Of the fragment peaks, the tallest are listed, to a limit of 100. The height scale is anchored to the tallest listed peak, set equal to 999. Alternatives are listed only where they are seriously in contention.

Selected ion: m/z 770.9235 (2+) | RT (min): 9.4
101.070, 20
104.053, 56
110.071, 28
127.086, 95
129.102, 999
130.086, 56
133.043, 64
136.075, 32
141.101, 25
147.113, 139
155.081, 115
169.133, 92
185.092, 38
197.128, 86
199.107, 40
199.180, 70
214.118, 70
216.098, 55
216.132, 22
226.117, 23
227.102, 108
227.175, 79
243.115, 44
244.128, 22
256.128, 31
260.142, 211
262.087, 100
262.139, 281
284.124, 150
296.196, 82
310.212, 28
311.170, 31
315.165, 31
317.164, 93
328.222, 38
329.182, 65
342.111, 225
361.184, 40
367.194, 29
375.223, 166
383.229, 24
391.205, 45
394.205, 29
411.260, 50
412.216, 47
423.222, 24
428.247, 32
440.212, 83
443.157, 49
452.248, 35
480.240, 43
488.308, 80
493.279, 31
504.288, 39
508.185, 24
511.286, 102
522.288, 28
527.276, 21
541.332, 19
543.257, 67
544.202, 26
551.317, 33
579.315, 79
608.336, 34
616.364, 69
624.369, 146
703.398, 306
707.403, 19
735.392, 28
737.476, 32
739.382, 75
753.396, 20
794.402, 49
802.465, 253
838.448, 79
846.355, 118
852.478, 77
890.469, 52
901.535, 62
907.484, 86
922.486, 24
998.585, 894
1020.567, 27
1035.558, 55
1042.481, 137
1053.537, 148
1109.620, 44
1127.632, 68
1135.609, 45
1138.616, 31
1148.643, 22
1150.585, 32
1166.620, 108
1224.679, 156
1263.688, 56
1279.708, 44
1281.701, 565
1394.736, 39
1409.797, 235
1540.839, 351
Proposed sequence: MKGPEPVVSQIIDK, probability 99%
Modified residues: none
Molecular formula: C68H117N17O21S
Theoretical neutral mass: 1539.8331 Da
Error: -0.4 ppm
Measured neutral mass: 1539.832 Da
Fragment matches:
mz,ion
101.070,imm Q
104.053,imm M
127.086,internal GP-CO
129.102,y1-H2O+
130.086,y1-NH3+
147.113,y1+
155.081,internal GP
169.133,internal PV-CO
197.128,internal PV
199.107,internal PE-CO
199.180,internal II-CO
216.098,internal SQ
227.102,internal PE
227.175,internal II
243.115,b2-NH3+
244.128,y2-H2O+
260.142,b2+
262.139,y2+
284.124,internal GPE
296.196,internal PVV
311.170,internal SQI-H2O
315.165,internal VSQ
317.164,b3+
329.182,internal SQI
361.184,b7-H2O++
375.223,y3+
383.229,internal PVVS
412.216,internal KGPE
423.222,internal PEPV
428.247,internal VSQI
488.308,y4+
511.286,internal PVVSQ
522.288,internal PEPVV
527.276,b10++
543.257,b5+
616.364,y5+
624.369,internal PVVSQI
703.398,y6+
739.382,b7+
802.465,y7+
838.448,b8+
901.535,y8+
998.585,y9+
1053.537,b10+
1109.620,y10-H2O+
1127.632,y10+
1166.620,b11+
1224.679,y11+
1263.688,y12-H2O+
1279.708,b12+
1281.701,y12+
1394.736,b13+
1409.797,y13+
1540.839,precursor+

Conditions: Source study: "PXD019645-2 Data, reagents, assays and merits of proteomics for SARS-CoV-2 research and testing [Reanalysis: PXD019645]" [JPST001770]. Digestion: trypsin. MS/MS acquired on Orbitrap Fusion Lumos.